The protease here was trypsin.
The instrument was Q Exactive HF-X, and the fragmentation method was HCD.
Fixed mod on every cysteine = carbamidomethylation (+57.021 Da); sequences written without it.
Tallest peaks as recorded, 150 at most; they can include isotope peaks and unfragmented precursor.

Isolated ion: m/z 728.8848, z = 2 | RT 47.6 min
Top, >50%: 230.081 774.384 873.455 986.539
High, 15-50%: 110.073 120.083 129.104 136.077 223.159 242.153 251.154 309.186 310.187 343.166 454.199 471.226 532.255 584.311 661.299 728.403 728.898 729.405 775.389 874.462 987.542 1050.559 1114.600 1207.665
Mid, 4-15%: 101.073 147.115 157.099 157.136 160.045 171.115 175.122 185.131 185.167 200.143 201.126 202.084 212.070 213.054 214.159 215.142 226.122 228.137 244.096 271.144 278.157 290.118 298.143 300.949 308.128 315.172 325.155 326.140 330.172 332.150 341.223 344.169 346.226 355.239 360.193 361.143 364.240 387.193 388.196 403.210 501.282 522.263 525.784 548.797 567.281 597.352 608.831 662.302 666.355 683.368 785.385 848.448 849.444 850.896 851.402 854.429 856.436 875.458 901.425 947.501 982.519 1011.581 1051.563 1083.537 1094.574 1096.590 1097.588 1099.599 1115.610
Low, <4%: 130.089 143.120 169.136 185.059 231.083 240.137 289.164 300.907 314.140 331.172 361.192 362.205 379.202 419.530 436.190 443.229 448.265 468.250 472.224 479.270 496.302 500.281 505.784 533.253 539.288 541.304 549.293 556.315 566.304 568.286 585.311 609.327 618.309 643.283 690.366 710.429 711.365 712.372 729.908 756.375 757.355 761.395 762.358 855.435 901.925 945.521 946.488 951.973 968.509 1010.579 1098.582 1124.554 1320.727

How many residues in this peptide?
Residue count: 12.

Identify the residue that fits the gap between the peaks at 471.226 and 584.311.
Delta = 113.085; match: leucine or isoleucine (L/I) (residue mass 113.084).

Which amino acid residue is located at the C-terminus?
Arginine, R.

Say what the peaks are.
y1 +R: 175.122
y2 +N: 289.164
y3 +N: 403.210
y4 +E: 532.255
y5 +E: 661.299
y6 +L: 774.384
y7 +V: 873.455
y8 +I: 986.539
y9 +Q: 1114.600
b2 +DN: 230.081
b3 +L: 343.166
b4 +Q: 471.226
b5 +I: 584.311
y5-H2O: 643.283
y6-H2O: 756.375
y6-NH3: 757.355
y7-NH3: 856.436
y9-H2O: 1096.590
y9-H2O++: 548.797
b2-H2O: 212.070
b2-NH3: 213.054
b3-H2O: 325.155
b3-NH3: 326.140
b4-NH3: 454.199
b5-H2O: 566.304
b5-NH3: 567.281
b6-NH3: 666.355
a2: 202.084
a3: 315.172
a4: 443.229
a5: 556.315
internal NL-CO: 200.143
internal LQ-CO: 214.159
internal NL: 228.137
internal LQ: 242.153
internal EN: 244.096
internal QIV: 341.223
internal LQI: 355.239
imm(Q): 101.073
b2 isotope: 231.083
b3 isotope: 344.169
b5-NH3 isotope: 568.286
b5 isotope: 585.311
y5 isotope: 662.302
y6 isotope: 775.389
y7 isotope: 874.462
y7 2nd isotope: 875.458
y8 isotope: 987.542
y9-H2O isotope: 1097.588
y9-H2O 2nd isotope: 1098.582
y9 isotope: 1115.610

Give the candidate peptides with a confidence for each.
#1 DNLQIVLEENNR | 99%

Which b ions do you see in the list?
b2, b3, b4 and b5.

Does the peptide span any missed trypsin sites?
No, none.

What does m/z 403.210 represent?
mz=403.210; ion=y3; description=the last 3 residues (NNR), charge 1+

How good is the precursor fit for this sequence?
Theory gives m/z 728.8732; the error is then +16.0 ppm.